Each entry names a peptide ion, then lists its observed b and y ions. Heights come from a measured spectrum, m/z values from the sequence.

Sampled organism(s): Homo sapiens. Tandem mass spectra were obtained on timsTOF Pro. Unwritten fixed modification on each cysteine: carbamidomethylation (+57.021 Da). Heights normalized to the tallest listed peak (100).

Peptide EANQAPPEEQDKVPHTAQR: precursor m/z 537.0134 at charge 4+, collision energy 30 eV
303.178 28 y2
315.130 64 b3
374.215 73 y3
475.262 45 y4
514.226 48 b5
611.278 31 b6
612.321 39 y5
709.374 72 y6
719.358 100 y12²⁺
767.884 42 y13²⁺
808.442 23 y7

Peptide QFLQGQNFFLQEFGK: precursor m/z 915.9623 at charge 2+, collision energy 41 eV
351.203 82 y3
480.245 63 y4
574.298 73 b5
608.304 24 y5
721.388 73 y6
816.400 50 b7
868.456 50 y7
1015.525 32 y8
1129.568 7 y9
1223.621 37 b10
1257.626 31 y10
1314.648 100 y11
1442.706 28 y12

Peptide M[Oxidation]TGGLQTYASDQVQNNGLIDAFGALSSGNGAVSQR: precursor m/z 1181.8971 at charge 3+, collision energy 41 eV
390.210 100 y3
705.324 96 b7
868.387 73 b8
939.424 80 b9
1203.608 45 y13
1303.134 78 y26²⁺
1368.610 21 b13

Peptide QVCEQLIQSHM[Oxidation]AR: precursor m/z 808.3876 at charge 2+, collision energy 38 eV
517.208 66 b4
617.282 100 y5
745.341 86 y6
758.350 38 b6
858.425 47 y7
871.434 22 b7
971.509 25 y8
1099.568 59 y9
1228.610 95 y10
1370.619 52 b11

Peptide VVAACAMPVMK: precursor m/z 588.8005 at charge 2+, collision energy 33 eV
199.144 50 b2
270.181 36 b3
474.274 62 y4
572.286 14 b6
605.315 25 y5
676.352 61 y6
836.383 13 y7
907.420 40 y8
978.457 100 y9
1077.525 8 y10

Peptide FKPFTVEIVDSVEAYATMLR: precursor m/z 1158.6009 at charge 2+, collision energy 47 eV
591.328 59 y5
621.340 50 b5
849.451 100 b7
962.535 85 b8
1053.540 38 y9
1255.599 51 y11

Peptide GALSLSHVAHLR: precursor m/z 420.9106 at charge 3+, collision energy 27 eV
288.203 60 y2
425.262 44 y3
496.299 55 y4
510.291 58 y9²⁺
566.833 52 y10²⁺
595.367 100 y5
732.426 78 y6
819.458 21 y7

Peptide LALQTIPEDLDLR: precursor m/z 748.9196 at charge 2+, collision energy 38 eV
527.319 59 b5
640.403 53 b6
760.384 100 y6
857.436 57 y7
970.520 27 y8
1071.568 39 y9
1199.627 31 y10

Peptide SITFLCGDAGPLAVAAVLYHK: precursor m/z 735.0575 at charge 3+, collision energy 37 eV
284.172 64 y2
302.171 77 b3
447.235 100 y3
449.239 48 b4
560.319 82 y4
562.324 81 b5
591.356 61 y11²⁺
730.425 49 y6
741.409 83 y15²⁺
801.462 70 y7
821.424 90 y16²⁺
877.967 83 y17²⁺
900.530 56 y8
971.567 40 y9
1002.025 92 y19²⁺
1022.461 82 b10
1181.704 53 y11